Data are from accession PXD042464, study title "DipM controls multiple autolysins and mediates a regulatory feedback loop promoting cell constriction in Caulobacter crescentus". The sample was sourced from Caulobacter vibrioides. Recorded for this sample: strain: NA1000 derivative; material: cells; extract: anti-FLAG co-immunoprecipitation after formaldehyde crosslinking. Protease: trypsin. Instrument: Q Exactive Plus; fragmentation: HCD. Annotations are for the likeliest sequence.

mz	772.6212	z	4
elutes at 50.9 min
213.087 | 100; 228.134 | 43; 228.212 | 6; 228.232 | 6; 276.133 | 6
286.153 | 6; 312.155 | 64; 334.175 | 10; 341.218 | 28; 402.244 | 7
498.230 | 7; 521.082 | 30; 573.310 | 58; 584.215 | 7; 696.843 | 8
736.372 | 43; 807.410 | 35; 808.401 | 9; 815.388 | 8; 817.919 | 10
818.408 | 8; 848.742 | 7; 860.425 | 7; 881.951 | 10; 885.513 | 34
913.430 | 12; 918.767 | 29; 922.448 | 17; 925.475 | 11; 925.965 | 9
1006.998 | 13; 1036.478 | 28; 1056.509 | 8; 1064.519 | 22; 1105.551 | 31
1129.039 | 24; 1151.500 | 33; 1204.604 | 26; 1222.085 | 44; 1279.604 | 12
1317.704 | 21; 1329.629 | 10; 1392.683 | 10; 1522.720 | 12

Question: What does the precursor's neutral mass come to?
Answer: The neutral mass is 3086.456 Da, from (m/z − 1.00728) × 4.

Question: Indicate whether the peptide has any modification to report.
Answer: Negative.

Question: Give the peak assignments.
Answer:
mz,ion
213.09,PD internal
312.16,PDV internal
573.31,y5
1222.09,y20(2+)
736.37,y6
228.13,VQ internal
807.41,y7
1151.50,y10
918.77,y23(3+)
1036.48,y9
1129.04,y19(2+)
1064.52,y18(2+)
922.45,y8
1007.00,y17(2+)
1279.60,y11
925.48,y16(2+)
881.95,y15(2+)
1392.68,y12
334.18,b3
817.92,y14(2+)
696.84,y12(2+)
402.24,y3
498.23,PDVW internal
286.15,y2-17

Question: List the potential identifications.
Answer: IGYPDVWEDYSKLEIKDNDAYGNVQR (confidence 0.99)